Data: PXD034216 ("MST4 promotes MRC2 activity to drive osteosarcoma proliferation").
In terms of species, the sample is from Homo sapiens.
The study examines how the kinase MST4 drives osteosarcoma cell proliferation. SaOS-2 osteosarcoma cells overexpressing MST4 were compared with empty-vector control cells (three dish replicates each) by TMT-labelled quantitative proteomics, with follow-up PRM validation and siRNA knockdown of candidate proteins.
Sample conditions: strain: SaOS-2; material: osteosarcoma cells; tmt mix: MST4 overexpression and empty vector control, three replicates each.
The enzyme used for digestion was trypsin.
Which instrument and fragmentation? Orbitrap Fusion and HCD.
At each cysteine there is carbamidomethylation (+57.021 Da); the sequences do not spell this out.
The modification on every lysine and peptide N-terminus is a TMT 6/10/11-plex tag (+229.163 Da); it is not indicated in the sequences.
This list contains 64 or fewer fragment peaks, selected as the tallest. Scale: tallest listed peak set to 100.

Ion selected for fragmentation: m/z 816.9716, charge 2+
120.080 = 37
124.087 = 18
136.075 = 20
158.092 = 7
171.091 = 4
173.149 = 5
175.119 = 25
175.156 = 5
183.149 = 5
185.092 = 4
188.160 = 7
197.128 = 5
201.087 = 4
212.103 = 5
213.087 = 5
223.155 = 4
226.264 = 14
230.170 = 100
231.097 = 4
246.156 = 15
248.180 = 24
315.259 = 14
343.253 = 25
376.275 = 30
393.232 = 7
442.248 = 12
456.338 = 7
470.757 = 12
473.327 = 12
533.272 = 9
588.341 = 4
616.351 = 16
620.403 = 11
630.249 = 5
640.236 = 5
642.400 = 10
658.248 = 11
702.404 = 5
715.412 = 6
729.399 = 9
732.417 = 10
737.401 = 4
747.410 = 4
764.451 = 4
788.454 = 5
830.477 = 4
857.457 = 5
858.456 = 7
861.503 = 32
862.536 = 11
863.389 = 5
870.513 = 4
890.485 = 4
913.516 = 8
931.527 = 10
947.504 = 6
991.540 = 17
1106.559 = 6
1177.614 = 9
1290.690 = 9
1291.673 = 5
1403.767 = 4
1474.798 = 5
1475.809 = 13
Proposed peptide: LIADTSTIITEAR
Estimated confidence: 99%
Mods: only the fixed ones | Elemental formula: C68[13C]4H126N17[15N]O24 | Theoretical neutral mass: 1631.9297 Da | Precursor error: -0.6 ppm | Bond coverage: 9 of 12 | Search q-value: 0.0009 | From protein: Microtubule cross-linking factor 3 (MTCL3, Q5TF21) | Protein positions: 832-844 | Neutral mass: 1631.929 Da | Residues the ladder does not order: I8-E11
Peak identities: 175.119 -> y(1), 246.156 -> y(2), 702.404 -> y(6), 890.485 -> y(8), 991.540 -> y(9), 1106.559 -> y(10), 1177.614 -> y(11), 1290.690 -> y(12), 343.253 -> b(1), 456.338 -> b(2), 642.400 -> b(4), 830.477 -> b(6), 931.527 -> b(7), 158.092 -> y(1)-NH3, 393.232 -> y(7)-H2O^2, 913.516 -> b(7)-H2O, 315.259 -> a(1), 230.170 -> tag ion